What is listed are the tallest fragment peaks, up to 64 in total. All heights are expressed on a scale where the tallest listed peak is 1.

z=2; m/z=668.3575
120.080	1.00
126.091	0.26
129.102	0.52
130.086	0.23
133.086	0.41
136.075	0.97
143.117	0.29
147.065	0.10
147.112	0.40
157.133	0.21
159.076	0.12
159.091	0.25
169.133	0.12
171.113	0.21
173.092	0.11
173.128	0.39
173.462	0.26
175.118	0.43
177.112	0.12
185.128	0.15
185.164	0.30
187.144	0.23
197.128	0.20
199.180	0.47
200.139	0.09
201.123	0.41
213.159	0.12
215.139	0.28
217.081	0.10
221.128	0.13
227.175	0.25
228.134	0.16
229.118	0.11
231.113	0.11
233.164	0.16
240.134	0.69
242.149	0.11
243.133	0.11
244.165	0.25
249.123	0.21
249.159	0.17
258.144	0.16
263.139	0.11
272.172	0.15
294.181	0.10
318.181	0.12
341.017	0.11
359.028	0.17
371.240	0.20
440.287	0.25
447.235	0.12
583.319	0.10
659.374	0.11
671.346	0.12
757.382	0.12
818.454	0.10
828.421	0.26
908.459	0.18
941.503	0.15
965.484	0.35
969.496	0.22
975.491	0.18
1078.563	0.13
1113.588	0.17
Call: GTVIGAYNLNWK
Estimated probability: 0.99
Mods: none; Monoisotopic mass: 1334.6983 Da; Explained intensity: 28%; Neutral mass: 1334.700 Da
Ion assignments: y1-H2O 129.10, y1-NH3 130.09, Y immonium 136.08, y1 147.11, b2 159.08, W immonium 159.09, b3-H2O 240.13, internal-IGA 242.15, b3 258.14, y3 447.24, y7 908.46, y8 965.48, y9 1078.56

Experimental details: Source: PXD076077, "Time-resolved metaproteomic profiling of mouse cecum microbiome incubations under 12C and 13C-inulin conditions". The sample was digested using trypsin. These are HCD spectra acquired on Orbitrap Fusion.